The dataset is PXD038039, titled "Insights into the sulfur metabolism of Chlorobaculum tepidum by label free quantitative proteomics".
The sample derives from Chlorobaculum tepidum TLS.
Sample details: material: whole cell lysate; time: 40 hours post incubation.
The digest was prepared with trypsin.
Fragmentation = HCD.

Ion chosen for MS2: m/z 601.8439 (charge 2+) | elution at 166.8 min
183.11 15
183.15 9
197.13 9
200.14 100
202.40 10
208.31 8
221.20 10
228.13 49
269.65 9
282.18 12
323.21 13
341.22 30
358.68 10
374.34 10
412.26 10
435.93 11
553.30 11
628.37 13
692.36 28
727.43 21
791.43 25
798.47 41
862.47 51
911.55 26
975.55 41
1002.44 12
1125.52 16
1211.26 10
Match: NLLAVADM(ox)LVK
ID confidence: highly likely
Also possible: none found
PTMs: oxidation on M8 | Formula: C53H95N13O16S | Calculated monoisotopic mass: 1201.6740 Da | Precursor error: -0.7 ppm | Measured neutral mass: 1201.673 Da
Fragment annotation:
- 200.14: a2
- 862.47: y8
- 228.13: b2
- 975.55: y9
- 798.47: y8-CH4SO
- 341.22: b3
- 692.36: y6
- 911.55: y9-CH4SO
- 791.43: y7
- 727.43: y7-CH4SO
- 628.37: y6-CH4SO
- 323.21: b3-H2O
- 412.26: b4